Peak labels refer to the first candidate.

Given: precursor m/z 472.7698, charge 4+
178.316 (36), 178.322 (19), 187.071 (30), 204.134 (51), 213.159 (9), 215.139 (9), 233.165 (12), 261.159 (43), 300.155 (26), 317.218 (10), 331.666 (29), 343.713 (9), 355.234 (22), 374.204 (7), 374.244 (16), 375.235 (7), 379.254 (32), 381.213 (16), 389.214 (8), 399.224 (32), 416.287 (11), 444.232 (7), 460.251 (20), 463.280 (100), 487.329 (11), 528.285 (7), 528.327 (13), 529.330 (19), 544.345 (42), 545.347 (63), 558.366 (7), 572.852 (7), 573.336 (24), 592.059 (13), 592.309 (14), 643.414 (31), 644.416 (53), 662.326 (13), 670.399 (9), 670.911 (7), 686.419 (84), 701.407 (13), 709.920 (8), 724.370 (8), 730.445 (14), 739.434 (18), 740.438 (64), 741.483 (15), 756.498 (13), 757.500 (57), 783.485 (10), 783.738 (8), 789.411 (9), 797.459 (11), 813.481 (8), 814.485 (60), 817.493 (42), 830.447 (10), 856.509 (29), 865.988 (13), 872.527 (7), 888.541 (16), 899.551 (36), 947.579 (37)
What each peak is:
213.159,b2
331.666,y5^2+
374.244,b7-H2O^2+
572.852,c11^2+
662.326,y5
670.911,c13^2+
724.370,z13^2+
830.447,z15^2+
865.988,c16^2+
Candidate peptides: {"IVLVSRPHGAPVPENFR": "90%"}
Calculated mass: 1887.0479 Da
Precursor mass error: +1.2 ppm
Bonds covered: 6 of 16
Neutral mass: 1887.050 Da
Looks chimeric with: ADLVQVIGK/2 at m/z 471.78, with b2 187.071, y2 204.134, b3 300.155, y3 317.218, b4 399.224, y4 416.287, y5 544.345, y6 643.414, b7 739.434, y7 756.498

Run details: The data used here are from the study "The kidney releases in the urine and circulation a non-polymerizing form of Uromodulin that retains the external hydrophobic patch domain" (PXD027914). Conditions of this sample: organism: Homo sapiens; method: Orbitrap Fusion Lumos, trypsin digest, EThcD. Protease: trypsin. The peptide ions were fragmented by EThcD.